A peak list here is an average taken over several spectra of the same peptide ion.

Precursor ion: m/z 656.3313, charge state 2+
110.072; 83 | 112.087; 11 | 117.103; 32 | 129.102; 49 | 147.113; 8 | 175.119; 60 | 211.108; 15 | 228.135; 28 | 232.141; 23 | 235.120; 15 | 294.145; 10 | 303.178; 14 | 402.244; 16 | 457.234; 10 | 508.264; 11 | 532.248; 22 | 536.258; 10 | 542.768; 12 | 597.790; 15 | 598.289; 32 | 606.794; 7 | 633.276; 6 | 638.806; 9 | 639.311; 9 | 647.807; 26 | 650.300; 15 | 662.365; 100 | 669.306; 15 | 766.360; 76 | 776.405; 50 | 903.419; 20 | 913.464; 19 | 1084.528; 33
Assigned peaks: 175.119 (y1), 303.178 (y2), 402.244 (y3), 662.365 (y5), 776.405 (y6), 913.464 (y7), 457.234 (y7++), 1084.528 (y9), 542.768 (y9++), 606.794 (y10++), 228.135 (b2), 536.258 (b5), 650.300 (b6), 598.289 (y10-NH3++), 211.108 (b2-NH3), 633.276 (b6-NH3), 508.264 (a5), 110.072 (H immonium), 112.087 (R-NH3 immonium)
ID: VQGNHNPYVQR
Match confidence: secure, 99%
PTMs: none
Formula: C56H86N20O17
Taxon: Escherichia coli
Order taken from the database: G3-N4, P7-Y8

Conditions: Species of origin: Escherichia coli. Fragmentation type: HCD.